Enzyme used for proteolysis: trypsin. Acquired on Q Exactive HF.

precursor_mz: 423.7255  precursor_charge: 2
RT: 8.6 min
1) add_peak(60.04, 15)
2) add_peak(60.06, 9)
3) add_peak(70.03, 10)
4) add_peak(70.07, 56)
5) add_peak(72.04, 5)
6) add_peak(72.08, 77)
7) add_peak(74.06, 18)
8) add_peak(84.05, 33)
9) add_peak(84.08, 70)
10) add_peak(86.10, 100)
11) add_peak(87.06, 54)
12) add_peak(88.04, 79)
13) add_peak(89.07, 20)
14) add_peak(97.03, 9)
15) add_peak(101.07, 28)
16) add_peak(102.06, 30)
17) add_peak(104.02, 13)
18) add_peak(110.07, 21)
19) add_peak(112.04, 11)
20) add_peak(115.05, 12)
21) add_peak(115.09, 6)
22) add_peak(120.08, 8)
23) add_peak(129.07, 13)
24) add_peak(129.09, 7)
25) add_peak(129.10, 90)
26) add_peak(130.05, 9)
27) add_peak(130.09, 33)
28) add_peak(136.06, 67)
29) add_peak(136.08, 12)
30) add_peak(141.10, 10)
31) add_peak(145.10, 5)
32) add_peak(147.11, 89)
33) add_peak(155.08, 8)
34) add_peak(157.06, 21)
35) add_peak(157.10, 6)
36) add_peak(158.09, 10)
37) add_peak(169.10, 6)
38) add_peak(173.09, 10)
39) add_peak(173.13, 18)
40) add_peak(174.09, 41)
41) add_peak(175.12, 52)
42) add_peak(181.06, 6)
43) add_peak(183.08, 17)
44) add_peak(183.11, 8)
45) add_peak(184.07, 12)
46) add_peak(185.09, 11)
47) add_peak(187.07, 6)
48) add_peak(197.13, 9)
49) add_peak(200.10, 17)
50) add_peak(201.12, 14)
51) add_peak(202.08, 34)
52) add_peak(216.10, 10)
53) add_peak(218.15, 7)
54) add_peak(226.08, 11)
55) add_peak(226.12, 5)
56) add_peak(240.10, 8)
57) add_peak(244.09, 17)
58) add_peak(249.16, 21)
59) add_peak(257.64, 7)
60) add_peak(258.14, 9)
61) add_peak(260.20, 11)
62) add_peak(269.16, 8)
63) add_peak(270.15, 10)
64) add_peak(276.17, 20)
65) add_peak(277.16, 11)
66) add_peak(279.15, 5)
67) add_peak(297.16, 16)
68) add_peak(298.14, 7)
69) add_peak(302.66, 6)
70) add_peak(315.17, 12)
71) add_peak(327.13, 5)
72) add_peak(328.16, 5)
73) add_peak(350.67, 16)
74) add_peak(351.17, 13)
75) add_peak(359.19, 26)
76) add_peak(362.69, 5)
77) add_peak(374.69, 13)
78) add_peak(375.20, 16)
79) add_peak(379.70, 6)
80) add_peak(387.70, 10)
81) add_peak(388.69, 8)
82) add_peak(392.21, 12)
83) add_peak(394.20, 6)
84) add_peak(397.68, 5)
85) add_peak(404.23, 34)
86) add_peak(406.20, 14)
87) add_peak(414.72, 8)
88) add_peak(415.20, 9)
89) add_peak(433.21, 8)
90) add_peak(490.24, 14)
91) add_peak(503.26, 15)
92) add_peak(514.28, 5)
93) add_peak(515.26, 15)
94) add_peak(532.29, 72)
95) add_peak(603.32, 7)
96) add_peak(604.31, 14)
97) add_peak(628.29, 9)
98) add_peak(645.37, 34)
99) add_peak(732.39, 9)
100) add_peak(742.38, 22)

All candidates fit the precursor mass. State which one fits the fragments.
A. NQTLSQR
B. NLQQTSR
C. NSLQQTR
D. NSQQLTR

C, which is NSLQQTR.

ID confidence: almost certain
Marked peaks: Imm-S (60.04), Imm-T (74.06), Imm-Q-NH3 (84.05), Imm-L/I (86.10), a(1) (87.06), Imm-Q (101.07), y(1)-NH3 (158.09), a(2) (174.09), y(1) (175.12), b(2)-H2O (184.07), b(2) (202.08), y(4)-H2O(2+) (257.64), y(2) (276.17), b(3)-H2O (297.16), b(3)-NH3 (298.14), b(3) (315.17), y(3) (404.23), precursor-H2O(2+) (414.72), y(4)-H2O (514.28), y(4)-NH3 (515.26), y(4) (532.29), y(5) (645.37), y(6) (732.39)